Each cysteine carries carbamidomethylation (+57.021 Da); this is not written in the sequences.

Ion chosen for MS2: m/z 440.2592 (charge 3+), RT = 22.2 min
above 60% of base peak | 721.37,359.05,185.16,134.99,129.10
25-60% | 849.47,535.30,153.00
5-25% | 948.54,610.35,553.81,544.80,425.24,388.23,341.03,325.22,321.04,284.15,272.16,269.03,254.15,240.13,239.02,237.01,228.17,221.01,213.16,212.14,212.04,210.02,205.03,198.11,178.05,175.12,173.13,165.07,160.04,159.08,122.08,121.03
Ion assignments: 721.37 [y5], 185.16 [a2], 849.47 [y6], 535.30 [y4], 553.81 [y9^2], 425.24 [y6^2], 544.80 [y9-H2O^2], 175.12 [y1], 610.35 [y10^2], 213.16 [b2], 228.17 [int. VK], 388.23 [y3], 948.54 [y7], 272.16 [int. LGT], 254.15 [int. LGT-H2O], 159.08 [int. GT]
Proposed peptides:
1. VLGTVKWFNVR: very high, 99%
Elemental formula: C63H99N17O14
Calculated monoisotopic mass: 1317.7557 Da
Precursor mass error: +0.0 ppm
Cleavages seen: 8 of 10
Measured neutral mass: 1317.756 Da

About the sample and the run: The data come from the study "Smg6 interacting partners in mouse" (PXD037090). The sample comes from Mus musculus. Recorded for this sample: material: testis lysate; treatment: immunoprecipitation with anti-SMG6. The peptides result from digestion with trypsin. Fragmentation by HCD; spectra measured on LTQ Orbitrap Elite.